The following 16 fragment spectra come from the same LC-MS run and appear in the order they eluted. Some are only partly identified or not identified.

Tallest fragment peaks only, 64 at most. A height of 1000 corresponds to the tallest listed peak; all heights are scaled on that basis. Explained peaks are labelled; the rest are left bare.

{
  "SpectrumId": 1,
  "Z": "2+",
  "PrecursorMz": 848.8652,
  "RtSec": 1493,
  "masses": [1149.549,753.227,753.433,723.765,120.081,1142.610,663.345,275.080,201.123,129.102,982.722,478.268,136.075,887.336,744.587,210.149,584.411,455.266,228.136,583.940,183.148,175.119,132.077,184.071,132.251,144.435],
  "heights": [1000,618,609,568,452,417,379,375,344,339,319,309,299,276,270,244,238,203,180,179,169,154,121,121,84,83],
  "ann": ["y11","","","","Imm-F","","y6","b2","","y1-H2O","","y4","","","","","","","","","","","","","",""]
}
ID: NC(cam)DSAPSSTNNAPSFK
Estimated probability: 90%
Competing matches: none in contention

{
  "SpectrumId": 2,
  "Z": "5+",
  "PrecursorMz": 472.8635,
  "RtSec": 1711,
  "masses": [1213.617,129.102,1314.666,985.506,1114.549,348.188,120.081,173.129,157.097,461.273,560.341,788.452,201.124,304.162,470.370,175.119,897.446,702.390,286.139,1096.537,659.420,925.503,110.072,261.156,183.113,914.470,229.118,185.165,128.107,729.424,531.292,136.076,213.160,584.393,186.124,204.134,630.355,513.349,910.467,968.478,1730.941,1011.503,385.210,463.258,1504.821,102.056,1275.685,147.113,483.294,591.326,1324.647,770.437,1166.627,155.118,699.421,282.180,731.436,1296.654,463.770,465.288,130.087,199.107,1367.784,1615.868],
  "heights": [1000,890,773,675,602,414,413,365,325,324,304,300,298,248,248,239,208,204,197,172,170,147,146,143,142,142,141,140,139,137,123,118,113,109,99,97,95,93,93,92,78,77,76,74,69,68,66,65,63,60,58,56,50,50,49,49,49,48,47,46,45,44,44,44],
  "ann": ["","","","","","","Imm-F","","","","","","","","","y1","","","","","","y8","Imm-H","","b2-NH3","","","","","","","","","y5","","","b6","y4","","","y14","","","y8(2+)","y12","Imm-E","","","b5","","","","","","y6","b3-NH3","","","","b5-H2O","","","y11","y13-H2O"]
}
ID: KAVPSFPEHWKKPEDAPIKR
Estimated probability: 90%
Competing matches: none in contention

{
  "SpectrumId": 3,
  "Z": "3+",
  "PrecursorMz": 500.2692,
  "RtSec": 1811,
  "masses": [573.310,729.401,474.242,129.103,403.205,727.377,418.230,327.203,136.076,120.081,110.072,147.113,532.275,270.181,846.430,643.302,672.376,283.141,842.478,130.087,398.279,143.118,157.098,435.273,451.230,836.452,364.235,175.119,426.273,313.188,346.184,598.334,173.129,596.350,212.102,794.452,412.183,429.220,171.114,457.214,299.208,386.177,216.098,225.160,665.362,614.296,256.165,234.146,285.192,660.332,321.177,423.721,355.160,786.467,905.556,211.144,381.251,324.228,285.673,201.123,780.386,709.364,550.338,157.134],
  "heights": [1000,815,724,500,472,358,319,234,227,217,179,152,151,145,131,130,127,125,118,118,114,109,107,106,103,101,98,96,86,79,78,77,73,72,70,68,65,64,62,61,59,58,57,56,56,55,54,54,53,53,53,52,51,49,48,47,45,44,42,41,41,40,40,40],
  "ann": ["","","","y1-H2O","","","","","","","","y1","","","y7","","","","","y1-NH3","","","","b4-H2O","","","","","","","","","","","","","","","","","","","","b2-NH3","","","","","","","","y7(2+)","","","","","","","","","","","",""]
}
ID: KIPNAEPQEITMK
Estimated probability: 60%
Competing matches: none in contention
Likely interfering peptide: LIHAYELQNPSSK/3 at m/z 500.60, with y2 at 234.146, y3 at 321.177, b3 at 364.235, y4 at 418.230, y5 at 532.275, b5 at 598.334, y6 at 660.332, b6 at 727.377

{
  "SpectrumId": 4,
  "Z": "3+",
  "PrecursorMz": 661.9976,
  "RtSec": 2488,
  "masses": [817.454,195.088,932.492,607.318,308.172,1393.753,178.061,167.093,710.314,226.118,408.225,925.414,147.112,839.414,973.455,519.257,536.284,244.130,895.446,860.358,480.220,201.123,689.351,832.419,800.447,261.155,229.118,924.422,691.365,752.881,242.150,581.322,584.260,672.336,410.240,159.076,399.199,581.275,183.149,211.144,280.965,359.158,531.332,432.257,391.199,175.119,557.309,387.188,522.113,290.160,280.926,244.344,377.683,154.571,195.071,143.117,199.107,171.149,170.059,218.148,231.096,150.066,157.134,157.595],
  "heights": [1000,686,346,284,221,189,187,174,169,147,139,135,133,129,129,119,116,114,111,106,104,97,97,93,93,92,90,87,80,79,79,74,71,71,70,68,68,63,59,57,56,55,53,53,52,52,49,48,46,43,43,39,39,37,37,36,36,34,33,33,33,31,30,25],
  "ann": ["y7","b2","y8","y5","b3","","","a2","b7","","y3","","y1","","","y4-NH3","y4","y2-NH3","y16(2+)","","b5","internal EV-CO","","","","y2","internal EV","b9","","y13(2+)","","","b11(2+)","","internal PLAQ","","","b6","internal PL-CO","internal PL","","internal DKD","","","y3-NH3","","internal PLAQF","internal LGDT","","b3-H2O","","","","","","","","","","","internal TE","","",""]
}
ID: GHLGDTEVDKDPLAQFNK
Estimated probability: 99%
Competing matches: none in contention

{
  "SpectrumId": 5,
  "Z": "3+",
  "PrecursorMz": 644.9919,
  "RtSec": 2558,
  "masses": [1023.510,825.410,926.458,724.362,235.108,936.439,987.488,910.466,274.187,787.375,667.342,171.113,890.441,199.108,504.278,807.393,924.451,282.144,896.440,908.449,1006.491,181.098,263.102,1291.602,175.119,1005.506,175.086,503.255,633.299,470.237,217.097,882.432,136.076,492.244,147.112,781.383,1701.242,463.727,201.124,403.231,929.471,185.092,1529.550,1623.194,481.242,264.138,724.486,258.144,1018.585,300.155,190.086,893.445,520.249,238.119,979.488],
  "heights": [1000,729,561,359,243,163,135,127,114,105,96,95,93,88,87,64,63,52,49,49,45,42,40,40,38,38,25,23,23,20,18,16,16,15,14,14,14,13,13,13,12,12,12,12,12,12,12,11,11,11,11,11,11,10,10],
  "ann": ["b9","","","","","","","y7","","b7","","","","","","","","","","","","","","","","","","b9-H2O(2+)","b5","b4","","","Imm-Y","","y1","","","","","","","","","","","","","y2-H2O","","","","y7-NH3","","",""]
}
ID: RTPDYPGHVPLYNFEK
Estimated probability: 90%
Competing matches: none in contention

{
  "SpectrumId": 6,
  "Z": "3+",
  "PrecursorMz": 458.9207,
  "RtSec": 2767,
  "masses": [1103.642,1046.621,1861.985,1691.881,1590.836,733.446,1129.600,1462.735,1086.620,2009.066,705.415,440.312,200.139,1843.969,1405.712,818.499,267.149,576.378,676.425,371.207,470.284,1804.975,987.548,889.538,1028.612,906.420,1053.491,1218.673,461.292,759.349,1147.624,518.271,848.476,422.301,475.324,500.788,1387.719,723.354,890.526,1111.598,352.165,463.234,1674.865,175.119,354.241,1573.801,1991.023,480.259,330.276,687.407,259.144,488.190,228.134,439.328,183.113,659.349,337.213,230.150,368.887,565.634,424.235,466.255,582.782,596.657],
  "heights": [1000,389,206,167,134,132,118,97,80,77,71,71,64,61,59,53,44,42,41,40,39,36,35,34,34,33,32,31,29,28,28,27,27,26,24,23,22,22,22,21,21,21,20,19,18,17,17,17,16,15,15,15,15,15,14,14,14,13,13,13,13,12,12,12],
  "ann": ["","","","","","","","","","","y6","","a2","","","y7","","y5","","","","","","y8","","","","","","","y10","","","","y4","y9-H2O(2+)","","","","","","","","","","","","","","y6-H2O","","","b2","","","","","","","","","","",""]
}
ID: NIEEALETSLKK
Estimated probability: 90%
Competing matches: none in contention

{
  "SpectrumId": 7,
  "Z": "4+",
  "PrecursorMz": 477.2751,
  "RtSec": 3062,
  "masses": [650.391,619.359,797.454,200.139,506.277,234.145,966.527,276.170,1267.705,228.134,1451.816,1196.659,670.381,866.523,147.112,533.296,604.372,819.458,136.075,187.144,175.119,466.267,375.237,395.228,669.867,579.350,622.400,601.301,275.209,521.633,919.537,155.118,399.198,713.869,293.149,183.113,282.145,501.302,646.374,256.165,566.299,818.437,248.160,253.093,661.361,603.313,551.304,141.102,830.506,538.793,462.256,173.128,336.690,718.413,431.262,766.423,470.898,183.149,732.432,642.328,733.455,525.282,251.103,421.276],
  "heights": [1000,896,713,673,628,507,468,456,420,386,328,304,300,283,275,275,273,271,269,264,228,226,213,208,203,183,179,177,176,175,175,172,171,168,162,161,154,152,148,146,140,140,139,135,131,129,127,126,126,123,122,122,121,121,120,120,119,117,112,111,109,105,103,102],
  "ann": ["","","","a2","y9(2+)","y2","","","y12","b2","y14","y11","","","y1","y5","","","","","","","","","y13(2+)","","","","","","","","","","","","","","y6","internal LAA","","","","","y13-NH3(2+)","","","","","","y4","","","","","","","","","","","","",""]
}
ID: NIVQLAAGKDHLLALDSK
Estimated probability: 99%
Competing matches: none in contention

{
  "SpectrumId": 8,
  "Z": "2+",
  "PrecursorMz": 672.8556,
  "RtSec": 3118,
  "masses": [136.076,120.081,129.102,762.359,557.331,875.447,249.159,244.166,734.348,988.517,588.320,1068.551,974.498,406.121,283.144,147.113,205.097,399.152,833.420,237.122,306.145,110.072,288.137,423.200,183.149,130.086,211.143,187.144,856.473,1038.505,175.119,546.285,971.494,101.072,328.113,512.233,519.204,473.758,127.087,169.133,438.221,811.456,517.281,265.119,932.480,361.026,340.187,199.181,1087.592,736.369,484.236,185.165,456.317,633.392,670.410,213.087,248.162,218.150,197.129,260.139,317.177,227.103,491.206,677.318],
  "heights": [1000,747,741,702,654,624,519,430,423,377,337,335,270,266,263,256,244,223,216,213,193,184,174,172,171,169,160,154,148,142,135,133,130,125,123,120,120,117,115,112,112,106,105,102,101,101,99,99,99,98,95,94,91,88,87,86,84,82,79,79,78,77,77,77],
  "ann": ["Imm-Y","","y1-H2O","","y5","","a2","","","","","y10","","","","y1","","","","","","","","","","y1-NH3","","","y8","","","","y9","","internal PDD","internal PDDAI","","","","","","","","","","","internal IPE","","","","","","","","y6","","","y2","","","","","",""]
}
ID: YIPDDAIPEIAK
Estimated probability: 99%
Competing matches: none in contention

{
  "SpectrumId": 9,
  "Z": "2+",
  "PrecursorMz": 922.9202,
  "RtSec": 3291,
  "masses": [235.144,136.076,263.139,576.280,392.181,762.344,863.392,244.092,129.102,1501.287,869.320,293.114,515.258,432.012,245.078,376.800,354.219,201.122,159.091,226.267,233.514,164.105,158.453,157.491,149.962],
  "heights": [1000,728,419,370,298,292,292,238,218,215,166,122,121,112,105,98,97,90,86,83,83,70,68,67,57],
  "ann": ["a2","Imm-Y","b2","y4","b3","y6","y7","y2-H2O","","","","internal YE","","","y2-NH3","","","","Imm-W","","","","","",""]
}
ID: YVEAYENLTGEKWQD
Estimated probability: 90%
Competing matches: none in contention

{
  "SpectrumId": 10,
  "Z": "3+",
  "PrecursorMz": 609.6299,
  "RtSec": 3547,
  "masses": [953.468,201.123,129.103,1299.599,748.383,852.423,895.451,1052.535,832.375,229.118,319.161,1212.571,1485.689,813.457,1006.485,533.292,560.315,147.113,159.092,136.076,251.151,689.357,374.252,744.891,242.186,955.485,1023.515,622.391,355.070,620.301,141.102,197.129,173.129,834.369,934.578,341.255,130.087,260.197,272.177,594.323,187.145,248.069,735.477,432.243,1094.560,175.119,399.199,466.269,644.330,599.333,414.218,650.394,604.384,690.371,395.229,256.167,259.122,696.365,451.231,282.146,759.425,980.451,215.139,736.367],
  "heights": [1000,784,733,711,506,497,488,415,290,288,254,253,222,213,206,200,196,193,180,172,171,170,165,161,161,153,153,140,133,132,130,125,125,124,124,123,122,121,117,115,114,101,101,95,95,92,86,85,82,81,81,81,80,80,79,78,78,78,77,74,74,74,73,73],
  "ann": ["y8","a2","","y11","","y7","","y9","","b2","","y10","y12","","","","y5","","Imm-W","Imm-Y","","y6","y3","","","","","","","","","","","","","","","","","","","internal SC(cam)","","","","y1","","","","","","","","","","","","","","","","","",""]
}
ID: DILWSC(cam)VTYEADKAR
Estimated probability: 99%
Competing matches: none in contention

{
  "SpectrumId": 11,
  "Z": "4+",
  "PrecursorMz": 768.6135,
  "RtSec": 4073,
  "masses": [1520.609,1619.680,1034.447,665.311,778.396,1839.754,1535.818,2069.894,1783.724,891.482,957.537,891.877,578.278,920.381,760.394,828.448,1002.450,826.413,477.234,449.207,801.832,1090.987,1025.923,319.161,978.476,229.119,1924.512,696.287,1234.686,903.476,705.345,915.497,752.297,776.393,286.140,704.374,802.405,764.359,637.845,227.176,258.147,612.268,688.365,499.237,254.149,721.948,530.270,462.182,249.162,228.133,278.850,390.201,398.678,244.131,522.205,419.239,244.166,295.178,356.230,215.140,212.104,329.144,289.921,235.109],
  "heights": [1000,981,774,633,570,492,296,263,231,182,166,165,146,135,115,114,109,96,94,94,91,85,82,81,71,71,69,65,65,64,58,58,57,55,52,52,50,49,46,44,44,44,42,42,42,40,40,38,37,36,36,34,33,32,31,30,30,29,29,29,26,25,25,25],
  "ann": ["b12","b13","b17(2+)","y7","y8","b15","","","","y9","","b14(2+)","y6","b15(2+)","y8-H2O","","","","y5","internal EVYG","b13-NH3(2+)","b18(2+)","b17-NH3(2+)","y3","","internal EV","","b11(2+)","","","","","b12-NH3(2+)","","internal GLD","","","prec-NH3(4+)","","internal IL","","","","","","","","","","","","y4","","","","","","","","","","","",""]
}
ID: NSM(ox)ETHRFEENEVYGLDILISTSADGK
Estimated probability: 99%
Competing matches: none in contention

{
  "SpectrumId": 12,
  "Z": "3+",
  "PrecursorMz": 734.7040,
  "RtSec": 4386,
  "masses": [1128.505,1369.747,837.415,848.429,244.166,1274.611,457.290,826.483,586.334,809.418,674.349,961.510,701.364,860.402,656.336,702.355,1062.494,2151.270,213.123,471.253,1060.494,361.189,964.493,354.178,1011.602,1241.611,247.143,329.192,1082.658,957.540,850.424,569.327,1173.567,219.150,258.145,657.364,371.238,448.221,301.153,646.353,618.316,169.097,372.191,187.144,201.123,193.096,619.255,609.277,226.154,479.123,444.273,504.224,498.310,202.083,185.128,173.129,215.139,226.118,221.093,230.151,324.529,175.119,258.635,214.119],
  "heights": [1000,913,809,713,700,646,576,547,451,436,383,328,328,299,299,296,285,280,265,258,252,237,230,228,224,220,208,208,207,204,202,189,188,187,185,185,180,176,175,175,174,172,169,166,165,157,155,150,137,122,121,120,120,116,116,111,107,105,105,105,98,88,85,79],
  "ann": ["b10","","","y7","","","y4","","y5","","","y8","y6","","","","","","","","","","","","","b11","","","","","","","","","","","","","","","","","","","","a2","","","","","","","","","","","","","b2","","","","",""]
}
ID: GYIWGHDLGELLFDEPGRK
Estimated probability: 90%
Competing matches: none in contention

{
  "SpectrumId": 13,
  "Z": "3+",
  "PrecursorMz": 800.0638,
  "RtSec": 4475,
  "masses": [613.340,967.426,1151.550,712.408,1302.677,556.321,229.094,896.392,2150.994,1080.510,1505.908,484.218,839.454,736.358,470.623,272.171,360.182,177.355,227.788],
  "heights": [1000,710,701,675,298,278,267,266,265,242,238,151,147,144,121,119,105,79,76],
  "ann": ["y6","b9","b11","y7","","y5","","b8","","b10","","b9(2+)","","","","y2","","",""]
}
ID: (pyro)-QATFHAEQAIAYGTDVVGGINPR
Estimated probability: 90%
Competing matches: none in contention

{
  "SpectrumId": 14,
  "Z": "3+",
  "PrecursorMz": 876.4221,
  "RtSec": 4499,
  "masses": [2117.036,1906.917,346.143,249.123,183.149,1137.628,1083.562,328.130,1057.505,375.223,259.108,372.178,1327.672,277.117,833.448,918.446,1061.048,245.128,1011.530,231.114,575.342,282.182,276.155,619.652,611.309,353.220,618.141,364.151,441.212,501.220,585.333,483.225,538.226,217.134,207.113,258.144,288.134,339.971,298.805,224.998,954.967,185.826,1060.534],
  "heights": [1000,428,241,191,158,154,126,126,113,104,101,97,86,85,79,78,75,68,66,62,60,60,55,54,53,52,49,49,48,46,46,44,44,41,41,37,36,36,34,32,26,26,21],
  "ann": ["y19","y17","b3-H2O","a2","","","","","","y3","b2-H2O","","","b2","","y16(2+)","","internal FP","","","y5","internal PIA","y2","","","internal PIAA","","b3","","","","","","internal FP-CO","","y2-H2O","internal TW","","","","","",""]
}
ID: EFSFPIAANEEESDKTWASIVEK
Estimated probability: 90%
Competing matches: none in contention

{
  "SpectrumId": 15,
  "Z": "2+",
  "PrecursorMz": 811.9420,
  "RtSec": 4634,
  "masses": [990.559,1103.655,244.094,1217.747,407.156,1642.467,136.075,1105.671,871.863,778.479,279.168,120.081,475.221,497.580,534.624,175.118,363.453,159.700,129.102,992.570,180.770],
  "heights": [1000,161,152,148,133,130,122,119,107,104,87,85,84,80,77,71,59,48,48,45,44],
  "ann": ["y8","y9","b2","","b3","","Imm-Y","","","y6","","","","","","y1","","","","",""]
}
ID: ENYLLPDTYIIIR
Estimated probability: 99%
Competing matches: none in contention

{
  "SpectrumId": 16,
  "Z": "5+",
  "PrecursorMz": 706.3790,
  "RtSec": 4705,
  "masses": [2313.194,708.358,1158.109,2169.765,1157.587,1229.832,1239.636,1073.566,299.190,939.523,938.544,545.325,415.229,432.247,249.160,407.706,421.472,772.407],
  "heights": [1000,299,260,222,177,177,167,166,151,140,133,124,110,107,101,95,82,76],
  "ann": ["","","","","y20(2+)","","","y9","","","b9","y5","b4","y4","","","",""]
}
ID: ASKQPLLAEIYPLNKDSITEKDLDNWIDAVK
Estimated probability: 60%
Competing matches: none in contention

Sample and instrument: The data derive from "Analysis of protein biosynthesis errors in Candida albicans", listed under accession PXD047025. This one is from Candida albicans. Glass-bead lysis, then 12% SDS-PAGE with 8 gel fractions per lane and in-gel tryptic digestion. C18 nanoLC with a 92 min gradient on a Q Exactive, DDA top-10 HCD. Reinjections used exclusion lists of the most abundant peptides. Experimental condition: strain: T0; genotype: wild type; material: cells; medium: YPD; time: exponential phase (OD 1.0-1.5). Protein digestion was performed with trypsin. Instrument used: Q Exactive.